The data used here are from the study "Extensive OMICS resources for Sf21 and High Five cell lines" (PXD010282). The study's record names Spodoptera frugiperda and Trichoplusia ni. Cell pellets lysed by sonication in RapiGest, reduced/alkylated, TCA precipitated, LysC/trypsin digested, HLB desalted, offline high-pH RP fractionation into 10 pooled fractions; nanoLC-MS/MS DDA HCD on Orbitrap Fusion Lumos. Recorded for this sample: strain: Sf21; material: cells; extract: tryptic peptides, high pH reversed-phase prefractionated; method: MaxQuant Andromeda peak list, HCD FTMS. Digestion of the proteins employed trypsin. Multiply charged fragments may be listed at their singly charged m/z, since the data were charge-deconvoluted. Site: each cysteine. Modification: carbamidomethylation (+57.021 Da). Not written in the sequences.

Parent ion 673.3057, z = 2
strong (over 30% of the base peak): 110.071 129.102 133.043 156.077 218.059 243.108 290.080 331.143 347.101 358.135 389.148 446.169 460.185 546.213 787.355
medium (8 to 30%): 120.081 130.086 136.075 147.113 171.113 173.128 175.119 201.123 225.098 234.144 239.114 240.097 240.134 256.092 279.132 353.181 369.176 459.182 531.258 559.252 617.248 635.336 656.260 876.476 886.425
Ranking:
- IGCEVIGASTDSH (confidence 99%)
Modifications: only the fixed ones | Chemical formula: C54H88N16O22S | Calculated mass: 1344.5980 Da | Explained intensity: 70% | Bonds covered: 10 of 12 | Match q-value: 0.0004 | Peptide ends: one end was not made by the enzyme
Interpreted peaks: 156.08 (y1+); 133.04 (imm(C(cam))); 787.36 (y8+); 243.11 (y2+); 347.10 (internal-GCE); 110.07 (imm(H)); 290.08 (internal-CE); 331.14 (b3+); 218.06 (internal-GC); 446.17 (internal-GCEV); 546.21 (y5+); 389.15 (internal-CEV); 460.19 (b4+); 358.14 (y3+); 225.10 (y2-H2O+); 886.43 (y9+); 617.25 (y6+); 531.26 (a5+); 171.11 (b2+); 559.25 (b5+); 459.18 (y4+); 656.26 (y7-H2O+)